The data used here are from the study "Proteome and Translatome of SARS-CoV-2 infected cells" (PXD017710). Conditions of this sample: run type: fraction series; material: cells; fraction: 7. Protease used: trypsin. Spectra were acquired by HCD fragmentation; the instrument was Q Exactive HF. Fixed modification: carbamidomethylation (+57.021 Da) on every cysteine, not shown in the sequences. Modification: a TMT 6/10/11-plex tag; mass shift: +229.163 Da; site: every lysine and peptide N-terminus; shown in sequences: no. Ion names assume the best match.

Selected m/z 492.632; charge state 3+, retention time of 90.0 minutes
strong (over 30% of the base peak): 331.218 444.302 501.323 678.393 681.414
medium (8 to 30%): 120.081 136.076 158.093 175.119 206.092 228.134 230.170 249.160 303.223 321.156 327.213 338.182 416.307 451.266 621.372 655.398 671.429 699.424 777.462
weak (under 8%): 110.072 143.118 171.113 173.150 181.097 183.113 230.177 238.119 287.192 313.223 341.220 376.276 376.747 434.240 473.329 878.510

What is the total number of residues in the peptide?
The peptide has 12 residues.

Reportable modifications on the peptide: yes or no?
The answer is no.

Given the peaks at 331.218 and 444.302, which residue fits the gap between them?
A gap of 113.084 fits leucine or isoleucine (L/I), residue mass 113.084.

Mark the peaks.
- y1, 175.119
- y2, 338.182
- y3, 451.266
- y5, 621.372
- y6, 678.393
- y7, 777.462
- y8, 878.510
- b1, 331.218
- b2, 444.302
- b3, 501.323
- b5, 699.424
- y1-NH3, 158.093
- y2-NH3, 321.156
- y3-NH3, 434.240
- b5-H2O, 681.414
- a1, 303.223
- a2, 416.307
- a3, 473.329
- a5, 671.429
- internal LG-CO, 143.118
- internal LG, 171.113
- internal GGL, 228.134
- internal GGLL, 341.220
- immonium Y, 136.076
- whole tag, 230.170

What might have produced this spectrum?
TLGPTVGGLLYR
Match confidence: 99%
Runners-up: none

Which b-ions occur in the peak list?
b1, b2, b3 and b5.

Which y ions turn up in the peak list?
y1, y2, y3, y5, y6, y7 and y8.

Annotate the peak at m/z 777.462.
Peak at m/z 777.462, assigned y7: the last 7 residues (VGGLLYR), charge 1+.

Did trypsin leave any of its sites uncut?
No.